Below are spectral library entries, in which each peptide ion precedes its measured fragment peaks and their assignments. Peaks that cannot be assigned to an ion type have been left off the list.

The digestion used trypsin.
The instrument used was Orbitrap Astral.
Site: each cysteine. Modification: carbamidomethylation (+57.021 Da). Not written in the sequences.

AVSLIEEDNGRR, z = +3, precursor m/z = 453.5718
112.087 6 imm(R-17)
143.118 54 a_2
171.113 17 b_2
173.128 16 SL-28 internal
175.119 15 y_1
201.123 31 SL internal
240.134 6 b_3-18
251.647 22 y_4^2
258.145 4 b_3
309.159 4 y_5^2
373.681 5 y_6^2
438.201 13 y_7^2
447.568 12 precursor-18^3
494.744 23 y_8^2
551.286 11 y_9^2
585.795 4 y_10-18^2
586.288 4 y_10-17^2
594.801 100 y_10^2
600.284 5 y_5-17
858.370 7 y_7-17
Posterior probability: 0.99